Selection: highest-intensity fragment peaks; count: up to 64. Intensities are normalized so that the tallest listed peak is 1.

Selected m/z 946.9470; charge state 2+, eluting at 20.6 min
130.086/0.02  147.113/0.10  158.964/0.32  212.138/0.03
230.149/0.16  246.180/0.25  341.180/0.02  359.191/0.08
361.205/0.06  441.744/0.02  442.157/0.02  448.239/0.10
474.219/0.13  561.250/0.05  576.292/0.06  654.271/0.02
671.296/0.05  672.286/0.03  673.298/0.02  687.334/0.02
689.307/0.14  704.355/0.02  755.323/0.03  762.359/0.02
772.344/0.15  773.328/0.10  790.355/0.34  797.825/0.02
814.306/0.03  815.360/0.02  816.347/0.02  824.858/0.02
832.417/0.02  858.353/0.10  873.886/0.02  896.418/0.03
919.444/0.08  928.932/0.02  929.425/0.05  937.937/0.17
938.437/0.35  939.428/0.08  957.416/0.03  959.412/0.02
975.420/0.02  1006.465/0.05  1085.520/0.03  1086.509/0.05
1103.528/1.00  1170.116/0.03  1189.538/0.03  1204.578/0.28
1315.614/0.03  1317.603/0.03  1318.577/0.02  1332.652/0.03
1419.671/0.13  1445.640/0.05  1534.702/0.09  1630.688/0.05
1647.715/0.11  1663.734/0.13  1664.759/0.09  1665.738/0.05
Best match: TKEDSQTPSSQQQSDVK
Assignment confidence: 99%
Formula: C75H125N23O34 | Mass error: +1.9 ppm | Bond coverage: 16 of 16 | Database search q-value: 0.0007 | Protein: WD-40 repeat-containing protein MSI4 (MSI4, O22607) | Taxon: Arabidopsis thaliana | Neutral mass: 1891.879 Da
Matched peaks: y10 at 1103.528; parent-NH3^2 at 938.437; b7 at 790.355; y11 at 1204.578; y2 at 246.180; parent-H2O^2 at 937.937; b2 at 230.149; b7-H2O at 772.344; b6 at 689.307; y15 at 1663.734; b4 at 474.219; y13 at 1419.671; b15 at 1647.715; y4 at 448.239; b7-NH3 at 773.328; y1 at 147.113; y14 at 1534.702; b3 at 359.191; y8 at 919.444; y5 at 576.292; y3 at 361.205; y9 at 1006.465; b5 at 561.250; b6-H2O at 671.296; y10-NH3 at 1086.509; b13 at 1445.640; b15-NH3 at 1630.688; y12-NH3 at 1315.614; b9-NH3 at 957.416; b11 at 1189.538; y12 at 1332.652; y10-H2O at 1085.520; b2-H2O at 212.138; y16^2 at 896.418; b12 at 1317.603; b6-NH3 at 672.286; y7 at 832.417; y6 at 704.355; b16^2 at 873.886; y6-NH3 at 687.334; a7 at 762.359; b3-H2O at 341.180; y1-NH3 at 130.086; b15-H2O^2 at 815.360

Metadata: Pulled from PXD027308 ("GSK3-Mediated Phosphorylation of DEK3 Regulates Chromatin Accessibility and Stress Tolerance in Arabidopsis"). Source organism: Arabidopsis thaliana. Sample details: material: seedling nuclei; time: 10 days old; genotype: DEK3 T313A-GFP (phospho-null); treatment: GFP immunoprecipitation; extract: anti-GFP pull-down of cross-linked nuclear extract. Proteins were subjected to digestion with trypsin. Spectra from Q Exactive, fragmentation method HCD.